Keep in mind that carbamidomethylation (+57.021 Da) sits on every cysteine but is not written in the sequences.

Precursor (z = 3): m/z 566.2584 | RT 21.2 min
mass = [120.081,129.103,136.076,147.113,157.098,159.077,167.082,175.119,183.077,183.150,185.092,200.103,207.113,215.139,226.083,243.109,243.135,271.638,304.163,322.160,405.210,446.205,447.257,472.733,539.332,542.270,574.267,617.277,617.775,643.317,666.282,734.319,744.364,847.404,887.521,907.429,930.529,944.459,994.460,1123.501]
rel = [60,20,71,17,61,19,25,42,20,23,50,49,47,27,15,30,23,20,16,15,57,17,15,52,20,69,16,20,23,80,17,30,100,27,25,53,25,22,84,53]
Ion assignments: y1 = 175.12; y2 = 304.16; y3 = 405.21; y4 = 542.27; y4(2+) = 271.64; y5 = 643.32; y5(2+) = 322.16; y6 = 744.36; y7 = 907.43; y8 = 994.46; y9 = 1123.50; b2 = 185.09; b4 = 446.21; b5 = 574.27; y10-H2O(2+) = 617.28; y10-NH3(2+) = 617.78; b2-H2O = 167.08; a2 = 157.10; internal NQ = 243.11; imm F = 120.08; imm Y = 136.08
Suggested sequence: PSFNQESYTTHTER
Certainty: high
Mods: none | Elemental formula: C72H105N21O27 | Calculated monoisotopic mass: 1695.7489 Da | Intensity explained: 66% | Backbone bonds with an ion: 11 of 13 | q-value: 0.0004 | Observed mass: 1695.753 Da

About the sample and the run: The peptides result from digestion with trypsin. Precursor fragmentation: HCD.